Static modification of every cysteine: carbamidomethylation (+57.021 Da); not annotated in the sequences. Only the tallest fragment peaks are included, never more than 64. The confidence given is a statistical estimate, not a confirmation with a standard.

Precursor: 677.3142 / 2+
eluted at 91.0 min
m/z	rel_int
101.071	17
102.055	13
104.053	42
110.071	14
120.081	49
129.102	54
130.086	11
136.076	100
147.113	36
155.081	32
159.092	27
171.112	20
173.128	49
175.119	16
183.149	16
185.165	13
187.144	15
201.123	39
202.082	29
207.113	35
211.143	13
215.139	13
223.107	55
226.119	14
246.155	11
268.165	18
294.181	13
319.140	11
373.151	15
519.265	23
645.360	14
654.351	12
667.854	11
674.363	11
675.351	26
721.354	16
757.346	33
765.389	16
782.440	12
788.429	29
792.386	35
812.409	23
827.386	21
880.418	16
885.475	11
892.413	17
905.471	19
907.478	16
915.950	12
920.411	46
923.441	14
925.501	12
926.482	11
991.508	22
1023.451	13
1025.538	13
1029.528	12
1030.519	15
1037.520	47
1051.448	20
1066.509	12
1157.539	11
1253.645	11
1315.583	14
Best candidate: NSDPQGAGWFFK
Probability correct: 85%
Chemical formula: C63H84N16O18
Calculated mass: 1352.6149 Da
Mass error: -0.8 ppm
Share of listed intensity explained: 24%
Cleavages seen: 5 of 11
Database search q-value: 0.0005
Taxon: Rhizobium leguminosarum
Observed mass: 1352.614 Da
Peptide ends: one end was not made by the enzyme
Residues the ladder does not order: N1-S2, P4-Q5, G6-F10
Peak labels: imm(Q) = 101.071, imm(F) = 120.081, y1-H2O = 129.102, y1-NH3 = 130.086, y1 = 147.113, imm(W) = 159.092, b2 = 202.082, y2 = 294.181, y9^2 = 519.265, y7 = 812.409, y8-NH3 = 923.441, y9 = 1037.520

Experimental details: Digestion protease: trypsin. Instrument: Orbitrap Exploris 480 (fragmentation by HCD).